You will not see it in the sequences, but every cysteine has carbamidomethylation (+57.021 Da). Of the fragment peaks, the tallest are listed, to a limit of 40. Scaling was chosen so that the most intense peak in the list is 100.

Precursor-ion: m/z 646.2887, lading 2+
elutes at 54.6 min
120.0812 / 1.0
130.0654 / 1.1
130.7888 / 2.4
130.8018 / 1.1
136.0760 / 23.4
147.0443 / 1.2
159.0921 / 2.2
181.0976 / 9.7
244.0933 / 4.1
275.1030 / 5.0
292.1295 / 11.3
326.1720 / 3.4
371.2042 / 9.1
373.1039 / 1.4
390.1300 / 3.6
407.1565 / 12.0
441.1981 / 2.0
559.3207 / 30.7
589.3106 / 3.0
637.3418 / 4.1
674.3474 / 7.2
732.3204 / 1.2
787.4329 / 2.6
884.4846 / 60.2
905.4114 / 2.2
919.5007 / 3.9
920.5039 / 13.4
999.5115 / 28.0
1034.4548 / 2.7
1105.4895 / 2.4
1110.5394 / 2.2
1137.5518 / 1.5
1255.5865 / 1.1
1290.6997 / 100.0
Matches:
* WAEGTEEGARW - probable
Calculated mass: 1290.5629 Da
Explained intensity: 3%
Backbone bonds with an ion: 3 of 10
Protein match: Protein OS-9 (OS9, Q13438)
Observed mass: 1290.563 Da
Residues whose order the peaks leave open: G4-W11
Peaks accounted for:
  905.41 y8
  1034.45 y9
  1105.49 y10
  159.09 imm. W
Probable co-eluting peptide: YQDPLDPTRSV [z=2] - b2 292.13, b3 407.16, y5 559.32, y6 674.35, b6 732.32, y7 787.43, y8 884.48, y9 999.51

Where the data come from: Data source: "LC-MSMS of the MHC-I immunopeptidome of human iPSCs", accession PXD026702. Sample organism: Homo sapiens. Sample details: strain: Fibro-iPSC; material: cells; treatment: interferon gamma; dose: 40 ng/mL; time: 72 hours; extract: MHC class I immunoprecipitation (W6/32). Sample preparation did not include digestion with a protease. Instrument used: Q Exactive HF.